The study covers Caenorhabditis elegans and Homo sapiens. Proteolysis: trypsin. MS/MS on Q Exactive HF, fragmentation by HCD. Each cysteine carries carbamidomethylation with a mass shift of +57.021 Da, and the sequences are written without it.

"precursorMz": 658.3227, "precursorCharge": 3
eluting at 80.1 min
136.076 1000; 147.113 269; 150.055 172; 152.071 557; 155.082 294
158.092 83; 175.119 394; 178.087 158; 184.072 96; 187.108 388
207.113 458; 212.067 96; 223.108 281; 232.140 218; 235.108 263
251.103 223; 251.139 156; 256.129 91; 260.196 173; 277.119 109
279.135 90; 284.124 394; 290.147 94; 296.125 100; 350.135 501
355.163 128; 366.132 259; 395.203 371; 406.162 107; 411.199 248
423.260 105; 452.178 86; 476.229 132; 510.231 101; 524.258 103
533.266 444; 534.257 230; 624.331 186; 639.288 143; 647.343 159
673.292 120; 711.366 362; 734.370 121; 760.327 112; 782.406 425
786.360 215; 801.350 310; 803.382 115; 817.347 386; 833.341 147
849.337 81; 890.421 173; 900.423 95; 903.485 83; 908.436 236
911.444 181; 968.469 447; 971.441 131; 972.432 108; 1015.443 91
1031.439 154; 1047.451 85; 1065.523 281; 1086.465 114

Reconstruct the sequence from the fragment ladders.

Precursor (3+) at m/z 658.3227: neutral mass 1971.946 Da.

y-ion series, C-terminus onward, starting at 19.018 (water plus a proton):
y1 147.113: +128.095 = K
y2 260.196: +113.083 = L/I
y3 423.260: +163.064 = Y
y5 624.331: +201.071 = a gap, perhaps N + S
y6 711.366: +87.035 = S
y7 782.406: +71.040 = A
y8 911.444: +129.038 = E
y9 968.469: +57.025 = G
y10 1065.523: +97.054 = P
Taking the last y ion from MH+ leaves 907.43 = a gap (residues unknown)

The b-ion series, read from the N-terminus, with a start of 1.007 (one proton):
b(n) 534.257: +533.250 = a gap (residues unknown)
b(n) 647.343: +113.086 = L/I
b(n) 734.370: +87.027 = S
b(n) 908.436: +174.066 = tentatively S + S

Result: [533.250]LS[174.066]PGEAS[201.071]YLK, incomplete where a mass is shown. L is written for L/I.

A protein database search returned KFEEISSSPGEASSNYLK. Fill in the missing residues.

533.250 Da is KFEE, whose residues add up to 533.249.
174.066 Da is SS, whose residues add up to 174.064.
201.071 Da is SN, whose residues add up to 201.075.
Whole peptide: calculated 1971.943 Da, measured 1971.946.

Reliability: 99%
Interpreted peaks:
Imm-Y	136.076
y1	147.113
y2	260.196
internal PGE	284.124
internal PGEA	355.163
internal FEE	406.162
y3	423.260
internal SSNY	452.178
y9-NH3²⁺	476.229
y10-H2O²⁺	524.258
y10²⁺	533.266
b4	534.257
y5	624.331
b5	647.343
y6	711.366
b6	734.370
y7	782.406
b8-H2O	890.421
b8	908.436
y8	911.444
y9	968.469
y10	1065.523